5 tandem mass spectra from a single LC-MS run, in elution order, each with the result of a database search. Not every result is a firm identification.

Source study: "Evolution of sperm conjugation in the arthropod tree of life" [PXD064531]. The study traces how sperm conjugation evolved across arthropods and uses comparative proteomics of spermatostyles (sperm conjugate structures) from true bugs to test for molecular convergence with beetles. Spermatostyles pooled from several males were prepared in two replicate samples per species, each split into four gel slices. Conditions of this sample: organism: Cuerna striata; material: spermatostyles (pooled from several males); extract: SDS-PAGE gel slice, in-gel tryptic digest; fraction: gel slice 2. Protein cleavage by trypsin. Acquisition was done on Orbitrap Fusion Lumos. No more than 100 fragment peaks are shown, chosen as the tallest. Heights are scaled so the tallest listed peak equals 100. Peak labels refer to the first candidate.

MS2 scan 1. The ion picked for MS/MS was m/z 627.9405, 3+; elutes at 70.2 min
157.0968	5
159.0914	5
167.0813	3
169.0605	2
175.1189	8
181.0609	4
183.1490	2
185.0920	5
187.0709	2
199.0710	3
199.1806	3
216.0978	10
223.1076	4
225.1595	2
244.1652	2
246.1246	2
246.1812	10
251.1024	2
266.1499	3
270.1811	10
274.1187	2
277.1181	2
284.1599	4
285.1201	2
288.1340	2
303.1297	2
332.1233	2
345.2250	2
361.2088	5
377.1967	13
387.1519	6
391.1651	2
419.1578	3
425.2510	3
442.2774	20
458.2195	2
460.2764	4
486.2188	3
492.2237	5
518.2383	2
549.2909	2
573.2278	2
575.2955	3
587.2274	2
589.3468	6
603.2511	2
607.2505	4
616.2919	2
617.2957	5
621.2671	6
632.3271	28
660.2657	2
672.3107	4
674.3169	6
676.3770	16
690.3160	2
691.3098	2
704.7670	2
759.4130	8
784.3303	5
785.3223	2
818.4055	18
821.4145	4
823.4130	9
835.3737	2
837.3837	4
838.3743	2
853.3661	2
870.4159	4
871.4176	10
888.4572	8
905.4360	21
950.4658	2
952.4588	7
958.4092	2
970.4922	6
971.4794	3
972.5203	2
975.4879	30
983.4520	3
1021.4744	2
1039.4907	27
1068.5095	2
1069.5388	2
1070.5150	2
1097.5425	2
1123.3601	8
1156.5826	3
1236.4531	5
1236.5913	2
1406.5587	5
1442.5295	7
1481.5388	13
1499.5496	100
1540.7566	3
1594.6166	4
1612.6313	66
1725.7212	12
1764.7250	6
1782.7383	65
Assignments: no assignments
Putative peptide: no peptide assigned
Measured neutral mass: 1880.800 Da

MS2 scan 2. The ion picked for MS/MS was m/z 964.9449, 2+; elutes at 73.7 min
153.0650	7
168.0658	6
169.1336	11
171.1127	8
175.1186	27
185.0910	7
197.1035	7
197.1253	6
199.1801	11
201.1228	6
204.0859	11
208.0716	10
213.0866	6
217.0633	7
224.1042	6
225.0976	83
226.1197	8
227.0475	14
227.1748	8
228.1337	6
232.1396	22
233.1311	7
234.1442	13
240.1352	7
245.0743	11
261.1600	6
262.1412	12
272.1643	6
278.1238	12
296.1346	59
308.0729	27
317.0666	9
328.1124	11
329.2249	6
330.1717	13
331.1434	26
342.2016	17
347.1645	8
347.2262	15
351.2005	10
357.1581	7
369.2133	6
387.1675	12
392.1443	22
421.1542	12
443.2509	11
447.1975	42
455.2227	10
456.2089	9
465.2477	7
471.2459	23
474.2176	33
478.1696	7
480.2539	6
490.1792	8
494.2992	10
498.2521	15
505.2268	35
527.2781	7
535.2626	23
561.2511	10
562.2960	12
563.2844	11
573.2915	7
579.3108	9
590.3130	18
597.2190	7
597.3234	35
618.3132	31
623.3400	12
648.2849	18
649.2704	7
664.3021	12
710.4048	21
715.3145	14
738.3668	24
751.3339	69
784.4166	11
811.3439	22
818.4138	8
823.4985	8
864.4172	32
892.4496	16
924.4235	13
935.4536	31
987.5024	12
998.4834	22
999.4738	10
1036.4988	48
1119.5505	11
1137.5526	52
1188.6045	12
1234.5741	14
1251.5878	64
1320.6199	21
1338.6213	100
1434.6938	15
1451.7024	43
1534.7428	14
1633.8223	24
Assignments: 171.1127 (b2); 175.1186 (y1); 331.1434 (b3); 421.1542 (internal C[+57.0215]M[+15.9949]L); 447.1975 (y3-NH3); 478.1696 (b4); 535.2626 (y4); 664.3021 (y5); 751.3339 (y6); 864.4172 (y7); 935.4536 (y8); 1036.4988 (y9); 1119.5505 (y10-H2O); 1137.5526 (y10); 1234.5741 (y11-NH3); 1251.5878 (y11); 1320.6199 (y12-H2O); 1338.6213 (y12); 1434.6938 (y13-NH3); 1451.7024 (y13); 1534.7428 (y14-CH4SO)
Putative peptide: AVC[+57.0215]M[+15.9949]LSNTTAISEAW[+31.9898]AR
ID confidence: fairly confident
Cleavages seen: 13 of 16; Measured neutral mass: 1927.875 Da

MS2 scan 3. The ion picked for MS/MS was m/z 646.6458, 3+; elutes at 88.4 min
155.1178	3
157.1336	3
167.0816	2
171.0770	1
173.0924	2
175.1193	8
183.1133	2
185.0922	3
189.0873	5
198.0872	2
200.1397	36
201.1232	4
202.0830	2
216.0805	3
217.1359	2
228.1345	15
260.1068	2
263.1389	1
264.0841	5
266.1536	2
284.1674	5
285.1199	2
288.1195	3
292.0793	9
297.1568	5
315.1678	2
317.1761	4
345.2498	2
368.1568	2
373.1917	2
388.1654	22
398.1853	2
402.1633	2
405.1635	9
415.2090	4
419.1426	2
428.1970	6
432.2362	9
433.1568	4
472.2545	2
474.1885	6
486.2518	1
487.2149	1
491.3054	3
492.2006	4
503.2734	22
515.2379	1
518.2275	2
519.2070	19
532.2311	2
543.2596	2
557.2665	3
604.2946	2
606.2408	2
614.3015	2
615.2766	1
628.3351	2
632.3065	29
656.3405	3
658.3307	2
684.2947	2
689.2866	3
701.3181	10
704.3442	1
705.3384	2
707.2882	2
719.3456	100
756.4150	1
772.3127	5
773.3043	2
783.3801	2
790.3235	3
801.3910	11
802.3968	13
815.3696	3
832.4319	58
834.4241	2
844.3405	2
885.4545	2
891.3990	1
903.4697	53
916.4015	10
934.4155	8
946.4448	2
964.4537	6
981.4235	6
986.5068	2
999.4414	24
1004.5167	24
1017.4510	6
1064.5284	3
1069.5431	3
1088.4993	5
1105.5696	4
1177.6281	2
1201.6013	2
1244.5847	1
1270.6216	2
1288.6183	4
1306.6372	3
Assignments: 173.0924 (internal TA); 175.1193 (y1); 183.1133 (internal LS-H2O); 200.1397 (a2); 201.1232 (internal LS); 202.0830 (internal SN); 228.1345 (b2); 260.1068 (internal VC[+57.0215]); 264.0841 (internal C[+57.0215]M-CO); 288.1195 (internal SEA); 292.0793 (internal C[+57.0215]M); 297.1568 (internal LSN-H2O); 315.1678 (internal LSN); 388.1654 (b3); 405.1635 (internal C[+57.0215]ML); 415.2090 (y3-NH3); 432.2362 (y3); 486.2518 (y4-NH3); 503.2734 (y4); 519.2070 (b4); 614.3015 (y5-H2O); 701.3181 (b6-H2O); 719.3456 (y6); 832.4319 (y7); 885.4545 (y8-H2O); 903.4697 (y8); 916.4015 (b8-H2O); 934.4155 (b8); 986.5068 (y9-H2O); 1004.5167 (y9); 1017.4510 (b9-H2O); 1105.5696 (y10); 1201.6013 (y11-H2O)
Putative peptide: [+57.0215]-AVC[+57.0215]MLSNTTAISEAWAR
ID confidence: leaning
Measured neutral mass: 1936.916 Da

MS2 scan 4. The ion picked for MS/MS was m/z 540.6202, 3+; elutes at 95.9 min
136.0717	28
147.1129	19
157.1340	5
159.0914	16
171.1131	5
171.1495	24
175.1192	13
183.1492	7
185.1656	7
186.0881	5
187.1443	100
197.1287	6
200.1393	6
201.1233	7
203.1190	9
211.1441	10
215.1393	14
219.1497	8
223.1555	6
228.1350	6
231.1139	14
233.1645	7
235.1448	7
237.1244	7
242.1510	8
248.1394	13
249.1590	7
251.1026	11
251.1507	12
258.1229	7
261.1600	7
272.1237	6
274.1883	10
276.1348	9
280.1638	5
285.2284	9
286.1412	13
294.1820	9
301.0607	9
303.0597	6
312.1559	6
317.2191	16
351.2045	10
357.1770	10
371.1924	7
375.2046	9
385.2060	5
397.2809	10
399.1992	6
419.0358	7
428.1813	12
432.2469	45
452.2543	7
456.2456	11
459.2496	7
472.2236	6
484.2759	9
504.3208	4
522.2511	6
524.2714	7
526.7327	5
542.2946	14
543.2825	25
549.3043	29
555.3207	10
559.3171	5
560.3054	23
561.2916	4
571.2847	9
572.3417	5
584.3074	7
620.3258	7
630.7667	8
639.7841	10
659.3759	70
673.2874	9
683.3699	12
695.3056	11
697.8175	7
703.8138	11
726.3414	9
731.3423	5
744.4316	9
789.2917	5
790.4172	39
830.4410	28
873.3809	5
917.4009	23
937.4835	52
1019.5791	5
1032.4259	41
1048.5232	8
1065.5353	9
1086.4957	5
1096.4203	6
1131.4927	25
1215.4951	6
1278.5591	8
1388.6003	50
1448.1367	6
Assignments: 147.1129 (y1); 171.1495 (a2); 272.1237 (internal VGD); 286.1412 (internal GDL); 317.2191 (y3); 357.1770 (internal GDLA); 371.1924 (b4); 385.2060 (internal VGDL); 432.2469 (y4); 484.2759 (b5); 543.2825 (y5-NH3); 555.3207 (b6); 560.3054 (y5); 659.3759 (y6); 683.3699 (b7); 790.4172 (y7); 830.4410 (b8); 937.4835 (y8); 1048.5232 (y9-NH3); 1065.5353 (y9)
Putative peptide: VVGDLAQFMVQN[+0.9840]GLK
ID confidence: confident
Cleavages seen: 10 of 14; Measured neutral mass: 1618.839 Da

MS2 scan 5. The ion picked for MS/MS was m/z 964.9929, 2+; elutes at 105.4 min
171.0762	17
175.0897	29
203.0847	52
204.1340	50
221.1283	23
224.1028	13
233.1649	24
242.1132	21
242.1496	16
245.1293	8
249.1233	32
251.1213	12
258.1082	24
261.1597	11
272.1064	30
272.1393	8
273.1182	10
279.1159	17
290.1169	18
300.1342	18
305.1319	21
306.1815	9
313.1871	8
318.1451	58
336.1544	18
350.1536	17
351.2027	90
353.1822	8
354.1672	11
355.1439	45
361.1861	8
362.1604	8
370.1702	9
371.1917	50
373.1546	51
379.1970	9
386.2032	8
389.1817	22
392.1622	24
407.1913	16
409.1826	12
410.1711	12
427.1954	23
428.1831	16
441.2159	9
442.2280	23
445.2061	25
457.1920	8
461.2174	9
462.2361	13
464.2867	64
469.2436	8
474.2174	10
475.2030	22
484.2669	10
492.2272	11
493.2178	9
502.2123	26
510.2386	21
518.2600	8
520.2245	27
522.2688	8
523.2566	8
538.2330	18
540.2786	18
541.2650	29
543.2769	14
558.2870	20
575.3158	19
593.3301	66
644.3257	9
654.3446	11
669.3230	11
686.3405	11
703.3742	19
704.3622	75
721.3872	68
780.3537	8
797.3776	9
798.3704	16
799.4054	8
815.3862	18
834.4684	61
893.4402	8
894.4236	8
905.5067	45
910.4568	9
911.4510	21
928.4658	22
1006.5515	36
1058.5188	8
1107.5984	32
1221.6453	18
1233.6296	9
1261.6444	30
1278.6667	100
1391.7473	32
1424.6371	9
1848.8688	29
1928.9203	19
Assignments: no assignments
Putative peptide: no reliable match
Measured neutral mass: 1927.971 Da